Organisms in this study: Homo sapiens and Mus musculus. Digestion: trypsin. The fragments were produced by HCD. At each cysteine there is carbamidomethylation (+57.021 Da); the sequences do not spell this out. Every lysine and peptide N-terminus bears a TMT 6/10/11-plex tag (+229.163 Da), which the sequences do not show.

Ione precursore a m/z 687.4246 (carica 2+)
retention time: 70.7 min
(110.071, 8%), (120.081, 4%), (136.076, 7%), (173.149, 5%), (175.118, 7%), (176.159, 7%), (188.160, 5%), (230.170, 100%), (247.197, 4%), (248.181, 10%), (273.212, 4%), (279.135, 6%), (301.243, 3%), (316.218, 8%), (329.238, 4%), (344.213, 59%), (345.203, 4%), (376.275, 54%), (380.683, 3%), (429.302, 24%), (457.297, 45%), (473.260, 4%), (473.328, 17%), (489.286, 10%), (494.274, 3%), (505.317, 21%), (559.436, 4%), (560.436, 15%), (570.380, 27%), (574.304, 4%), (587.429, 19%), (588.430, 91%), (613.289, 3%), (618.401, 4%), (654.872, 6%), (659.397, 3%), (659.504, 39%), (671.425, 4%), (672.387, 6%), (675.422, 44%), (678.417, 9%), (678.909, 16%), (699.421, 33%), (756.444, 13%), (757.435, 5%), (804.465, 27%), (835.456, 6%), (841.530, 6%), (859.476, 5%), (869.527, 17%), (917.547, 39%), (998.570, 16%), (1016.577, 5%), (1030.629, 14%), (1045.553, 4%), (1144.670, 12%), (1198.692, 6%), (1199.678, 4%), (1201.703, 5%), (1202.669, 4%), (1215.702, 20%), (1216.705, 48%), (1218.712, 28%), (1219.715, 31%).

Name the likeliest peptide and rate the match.
NILEGLEK (secure, 99%)

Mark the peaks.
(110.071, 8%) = ?, (120.081, 4%) = ?, (136.076, 7%) = ?, (173.149, 5%) = ?, (175.118, 7%) = ?, (176.159, 7%) = ?, (188.160, 5%) = ?, (230.170, 100%) = cleaved tag, (247.197, 4%) = ?, (248.181, 10%) = ?, (273.212, 4%) = ?, (279.135, 6%) = ?, (301.243, 3%) = ?, (316.218, 8%) = a1, (329.238, 4%) = ?, (344.213, 59%) = b1, (345.203, 4%) = ?, (376.275, 54%) = y1, (380.683, 3%) = ?, (429.302, 24%) = a2, (457.297, 45%) = b2, (473.260, 4%) = ?, (473.328, 17%) = ?, (489.286, 10%) = ?, (494.274, 3%) = ?, (505.317, 21%) = y2, (559.436, 4%) = ?, (560.436, 15%) = ?, (570.380, 27%) = b3, (574.304, 4%) = ?, (587.429, 19%) = ?, (588.430, 91%) = ?, (613.289, 3%) = ?, (618.401, 4%) = y3, (654.872, 6%) = ?, (659.397, 3%) = ?, (659.504, 39%) = ?, (671.425, 4%) = a4, (672.387, 6%) = ?, (675.422, 44%) = y4, (678.417, 9%) = prec-H2O^2+, (678.909, 16%) = prec-NH3^2+, (699.421, 33%) = b4, (756.444, 13%) = b5, (757.435, 5%) = ?, (804.465, 27%) = y5, (835.456, 6%) = ?, (841.530, 6%) = a6, (859.476, 5%) = ?, (869.527, 17%) = b6, (917.547, 39%) = y6, (998.570, 16%) = b7, (1016.577, 5%) = ?, (1030.629, 14%) = y7, (1045.553, 4%) = ?, (1144.670, 12%) = ?, (1198.692, 6%) = ?, (1199.678, 4%) = ?, (1201.703, 5%) = ?, (1202.669, 4%) = ?, (1215.702, 20%) = ?, (1216.705, 48%) = ?, (1218.712, 28%) = ?, (1219.715, 31%) = ?.